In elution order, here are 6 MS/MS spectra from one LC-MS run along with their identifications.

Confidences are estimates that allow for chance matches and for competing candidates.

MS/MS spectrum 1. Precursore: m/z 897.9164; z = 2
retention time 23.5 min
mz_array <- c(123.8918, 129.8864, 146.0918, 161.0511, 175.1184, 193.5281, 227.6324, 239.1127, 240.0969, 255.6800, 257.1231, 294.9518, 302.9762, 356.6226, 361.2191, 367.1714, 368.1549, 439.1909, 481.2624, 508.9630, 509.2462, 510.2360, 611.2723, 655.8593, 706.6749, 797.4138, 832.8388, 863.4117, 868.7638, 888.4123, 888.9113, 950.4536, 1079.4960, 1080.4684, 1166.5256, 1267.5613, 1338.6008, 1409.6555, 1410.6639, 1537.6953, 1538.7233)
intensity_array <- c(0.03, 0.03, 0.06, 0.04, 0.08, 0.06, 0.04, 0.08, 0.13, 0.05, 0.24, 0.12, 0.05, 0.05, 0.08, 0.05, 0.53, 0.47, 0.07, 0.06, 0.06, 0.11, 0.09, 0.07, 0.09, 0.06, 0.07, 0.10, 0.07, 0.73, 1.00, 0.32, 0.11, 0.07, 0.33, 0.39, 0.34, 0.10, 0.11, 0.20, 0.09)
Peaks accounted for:
175.1184,y1 +R
361.2191,y3 +SV
863.4117,y8
950.4536,y9 +S
1079.4960,y10 +E
1166.5256,y11 +S
1267.5613,y12 +T
1338.6008,y13 +A
1409.6555,y14 +A
1537.6953,y15 +Q
257.1231,b2 +QQ
239.1127,b2-H2O
240.0969,b2-NH3
367.1714,b3-H2O
368.1549,b3-NH3
439.1909,b4-NH3
509.2462,b5-H2O
510.2360,b5-NH3
611.2723,b6-NH3
888.4123,precursor-H2O(2+)
888.9113,precursor-NH3(2+)
1410.6639,y14 13C
Rank 1: QQQAATSESSQSEASVR selected as M+1 (0.90)

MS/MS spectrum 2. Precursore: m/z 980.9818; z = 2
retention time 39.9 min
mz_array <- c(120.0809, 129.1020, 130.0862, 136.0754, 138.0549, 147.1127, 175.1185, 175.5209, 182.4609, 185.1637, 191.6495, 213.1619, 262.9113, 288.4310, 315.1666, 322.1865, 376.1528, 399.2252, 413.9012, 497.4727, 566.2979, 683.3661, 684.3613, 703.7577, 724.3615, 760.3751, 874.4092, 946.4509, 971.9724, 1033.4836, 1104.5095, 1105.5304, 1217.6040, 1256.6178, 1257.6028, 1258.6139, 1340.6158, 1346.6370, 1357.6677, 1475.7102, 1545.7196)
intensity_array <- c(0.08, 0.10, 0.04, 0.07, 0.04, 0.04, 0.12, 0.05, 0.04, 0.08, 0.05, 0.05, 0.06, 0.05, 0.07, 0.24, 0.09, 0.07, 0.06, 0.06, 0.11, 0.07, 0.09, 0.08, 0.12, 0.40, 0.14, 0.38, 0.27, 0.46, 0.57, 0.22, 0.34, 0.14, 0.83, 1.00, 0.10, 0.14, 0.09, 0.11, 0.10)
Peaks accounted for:
175.1185,y1 +R
566.2979,y4 +EYV
760.3751,y6 +GH
946.4509,y7 +W
1033.4836,y8 +S
1104.5095,y9 +A
1217.6040,y10 +L
1346.6370,y11 +E
1475.7102,y12 +E
874.4092,y15(2+) +GSQ
213.1619,b2 +LV
1257.6028,b12
185.1637,a2
971.9724,precursor-NH3(2+)
136.0754,Imm-Y
1258.6139,b12 13C
Rank 1: LVGSQEELASWGHEYVR selected as M+1 (0.90)

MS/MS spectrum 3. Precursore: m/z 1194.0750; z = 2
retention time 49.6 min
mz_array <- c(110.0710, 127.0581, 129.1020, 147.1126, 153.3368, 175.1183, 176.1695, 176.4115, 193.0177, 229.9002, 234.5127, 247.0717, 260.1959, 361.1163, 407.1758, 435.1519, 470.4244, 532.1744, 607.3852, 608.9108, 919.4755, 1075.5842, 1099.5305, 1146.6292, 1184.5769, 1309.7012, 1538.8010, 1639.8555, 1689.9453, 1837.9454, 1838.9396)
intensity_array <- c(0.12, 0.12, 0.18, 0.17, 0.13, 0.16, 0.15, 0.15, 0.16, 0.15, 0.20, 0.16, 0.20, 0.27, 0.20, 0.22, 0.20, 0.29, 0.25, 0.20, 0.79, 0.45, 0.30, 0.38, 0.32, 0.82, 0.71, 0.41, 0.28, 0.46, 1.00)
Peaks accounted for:
147.1126,y1 +K
260.1959,y2 +L
607.3852,y5 +SFI
1075.5842,y9
1146.6292,y10 +A
1309.7012,y11 +Y
1538.8010,y13 +TQ
1639.8555,y14 +T
1837.9454,y16 +PT
919.4755,y16(2+)
1099.5305,y19(2+) +MDN
435.1519,b4
129.1020,y1-H2O
532.1744,b5-NH3
1184.5769,precursor-H2O(2+)
247.0717,int MD
361.1163,int MDN
110.0710,Imm-H
1838.9396,y16 13C
Rank 1: STMDNPTTTQYASLMHSFILK selected as M+1 (0.90)

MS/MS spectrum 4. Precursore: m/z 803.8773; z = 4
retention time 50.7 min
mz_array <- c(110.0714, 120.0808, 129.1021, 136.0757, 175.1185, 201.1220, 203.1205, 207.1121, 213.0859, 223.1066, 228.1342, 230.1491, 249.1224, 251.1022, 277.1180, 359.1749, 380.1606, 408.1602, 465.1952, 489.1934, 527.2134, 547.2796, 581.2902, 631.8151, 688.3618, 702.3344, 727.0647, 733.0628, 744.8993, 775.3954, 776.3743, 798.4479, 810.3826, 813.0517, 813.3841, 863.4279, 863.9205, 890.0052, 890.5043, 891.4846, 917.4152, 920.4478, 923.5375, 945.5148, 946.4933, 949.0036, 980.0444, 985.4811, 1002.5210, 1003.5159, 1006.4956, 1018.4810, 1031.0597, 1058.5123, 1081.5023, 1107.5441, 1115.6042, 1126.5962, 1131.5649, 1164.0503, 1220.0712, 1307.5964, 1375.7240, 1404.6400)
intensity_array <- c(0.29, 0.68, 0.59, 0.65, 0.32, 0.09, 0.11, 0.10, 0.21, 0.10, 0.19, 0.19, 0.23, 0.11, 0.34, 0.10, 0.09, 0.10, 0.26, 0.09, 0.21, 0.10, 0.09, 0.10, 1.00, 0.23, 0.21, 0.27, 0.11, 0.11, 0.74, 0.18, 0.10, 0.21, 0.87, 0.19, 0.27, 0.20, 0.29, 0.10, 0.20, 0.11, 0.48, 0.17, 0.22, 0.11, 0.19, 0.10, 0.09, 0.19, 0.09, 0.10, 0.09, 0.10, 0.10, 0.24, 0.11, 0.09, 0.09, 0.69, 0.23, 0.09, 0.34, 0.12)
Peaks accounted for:
175.1185,y1 +R
702.3344,y5
917.4152,y7 +NT
1018.4810,y8 +T
1131.5649,y9 +I
1404.6400,y12 +SGE
863.4279,y15(2+) +HAI
1164.0503,y20(2+)
776.3743,y20(3+)
251.1022,b2 +YS
527.2134,b4 +FE
380.1606,b3-H2O
223.1066,a2
359.1749,int MVQ
408.1602,int FEM
110.0714,Imm-H
120.0808,Imm-F
136.0757,Imm-Y
Rank 1: YSFEMVQPDFELHAISGEITNTHQFDR selected as M+1 (0.90)

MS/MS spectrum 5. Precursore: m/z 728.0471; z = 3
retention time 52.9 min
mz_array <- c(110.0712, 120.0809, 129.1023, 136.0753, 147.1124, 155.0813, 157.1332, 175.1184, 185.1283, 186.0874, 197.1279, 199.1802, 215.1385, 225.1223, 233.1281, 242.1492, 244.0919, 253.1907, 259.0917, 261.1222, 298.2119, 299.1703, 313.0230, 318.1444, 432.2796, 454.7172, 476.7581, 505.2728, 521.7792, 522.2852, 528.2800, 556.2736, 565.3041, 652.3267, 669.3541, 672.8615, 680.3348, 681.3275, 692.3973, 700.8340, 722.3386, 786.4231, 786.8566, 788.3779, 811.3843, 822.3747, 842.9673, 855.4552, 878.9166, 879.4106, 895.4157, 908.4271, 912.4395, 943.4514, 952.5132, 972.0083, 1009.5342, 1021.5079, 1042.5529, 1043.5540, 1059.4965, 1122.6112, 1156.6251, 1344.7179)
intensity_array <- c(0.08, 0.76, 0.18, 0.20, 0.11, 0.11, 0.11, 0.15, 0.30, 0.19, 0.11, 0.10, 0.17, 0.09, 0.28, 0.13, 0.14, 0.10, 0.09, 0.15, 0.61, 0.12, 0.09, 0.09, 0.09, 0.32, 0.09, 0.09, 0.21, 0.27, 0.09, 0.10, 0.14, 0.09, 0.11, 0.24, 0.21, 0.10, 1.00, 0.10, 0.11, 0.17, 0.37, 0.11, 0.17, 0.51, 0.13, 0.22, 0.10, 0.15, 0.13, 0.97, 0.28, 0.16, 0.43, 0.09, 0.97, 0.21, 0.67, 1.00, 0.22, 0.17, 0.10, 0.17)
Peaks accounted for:
147.1124,y1 +K
432.2796,y4 +ATL
692.3973,y6 +PY
855.4552,y7 +Y
952.5132,y8 +P
476.7581,y8(2+)
1009.5342,y9 +G
505.2728,y9(2+)
1122.6112,y10 +L
186.0874,b2 +AN
299.1703,b3 +L
556.2736,b5 +QE
669.3541,b6 +L
912.4395,b8 +DQ
1059.4965,b9 +F
129.1023,y1-H2O
652.3267,b6-NH3
895.4157,b8-NH3
528.2800,a5
318.1444,int GPY
120.0809,Imm-F
136.0753,Imm-Y
Rank 1: ANLQELDQFLGPYPYATLK selected as M+1 (0.90)

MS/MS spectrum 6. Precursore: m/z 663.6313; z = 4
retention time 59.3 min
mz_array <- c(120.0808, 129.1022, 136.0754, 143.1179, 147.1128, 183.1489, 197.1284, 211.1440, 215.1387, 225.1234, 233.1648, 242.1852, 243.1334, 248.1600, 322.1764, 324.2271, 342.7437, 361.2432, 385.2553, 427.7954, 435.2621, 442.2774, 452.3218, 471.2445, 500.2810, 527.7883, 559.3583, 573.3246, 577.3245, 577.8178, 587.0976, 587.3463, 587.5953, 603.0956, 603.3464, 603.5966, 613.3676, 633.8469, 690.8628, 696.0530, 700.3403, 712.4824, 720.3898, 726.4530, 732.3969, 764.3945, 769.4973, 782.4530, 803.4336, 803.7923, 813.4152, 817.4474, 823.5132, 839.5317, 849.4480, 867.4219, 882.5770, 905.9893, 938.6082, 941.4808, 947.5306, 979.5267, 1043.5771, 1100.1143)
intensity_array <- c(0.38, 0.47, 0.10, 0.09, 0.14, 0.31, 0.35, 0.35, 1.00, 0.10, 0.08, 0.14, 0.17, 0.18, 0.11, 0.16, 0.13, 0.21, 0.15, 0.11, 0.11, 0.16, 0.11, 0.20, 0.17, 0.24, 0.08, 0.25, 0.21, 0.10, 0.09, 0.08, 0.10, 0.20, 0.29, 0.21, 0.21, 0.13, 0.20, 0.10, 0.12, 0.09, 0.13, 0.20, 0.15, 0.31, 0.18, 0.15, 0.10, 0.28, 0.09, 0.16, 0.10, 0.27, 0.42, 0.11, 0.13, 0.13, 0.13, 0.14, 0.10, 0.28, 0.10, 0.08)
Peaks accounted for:
147.1128,y1 +K
248.1600,y2 +T
361.2432,y3 +L
573.3246,y5 +PD
720.3898,y6 +F
867.4219,y7 +M(+15.99)
633.8469,y11(2+)
690.8628,y12(2+) +N
764.3945,y13(2+) +F
849.4480,y15(2+) +GI
905.9893,y16(2+) +L
979.5267,y17(2+) +F
1043.5771,y18(2+) +K
696.0530,y18(3+)
1100.1143,y19(2+) +L
803.7923,y21(3+) +PL
603.0956,y21(4+)
243.1334,b2 +EL
129.1022,y1-H2O
803.4336,y7-CH4SO
732.3969,y13-CH4SO(2+)
817.4474,y15-CH4SO(2+)
947.5306,y17-CH4SO(2+)
225.1234,b2-H2O
322.1764,b3-H2O
435.2621,b4-H2O
823.5132,b7-H2O
215.1387,a2
183.1489,int LP-CO
211.1440,int LP
242.1852,int LK
324.2271,int LPL
452.3218,int PLLK
120.0808,Imm-F
603.3464,y21(4+) 13C
603.5966,y21(4+) 13C2
Rank 1: ELPLLKFLGIFNTGLKM(+15.99)FPDLTK (0.90)

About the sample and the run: Sample origin: Homo sapiens. Protease: trypsin. The fragments were produced by HCD.